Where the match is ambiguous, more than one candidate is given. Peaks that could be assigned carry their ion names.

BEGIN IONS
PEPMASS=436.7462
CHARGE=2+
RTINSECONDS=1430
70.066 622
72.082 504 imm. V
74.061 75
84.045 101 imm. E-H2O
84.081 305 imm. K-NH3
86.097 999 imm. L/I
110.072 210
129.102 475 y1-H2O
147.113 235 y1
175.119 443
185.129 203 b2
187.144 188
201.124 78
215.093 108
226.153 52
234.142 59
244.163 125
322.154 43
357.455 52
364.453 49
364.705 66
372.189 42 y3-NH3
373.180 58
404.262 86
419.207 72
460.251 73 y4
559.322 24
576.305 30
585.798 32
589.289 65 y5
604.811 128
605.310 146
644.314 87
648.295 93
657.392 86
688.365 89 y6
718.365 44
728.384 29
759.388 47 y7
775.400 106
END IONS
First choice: IAVEAQNK
Match probability: 90%
Molecular formula: C37H65N11O13
Theoretical neutral mass: 871.4763 Da
Intensity explained: 50%
Precursor neutral mass: 871.478 Da

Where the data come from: Sample from Mus musculus. The sample: material: nuclear extract; extract: GFP-trap immunoprecipitate. The proteins had been digested by trypsin. Measured on Q Exactive HF-X (HCD).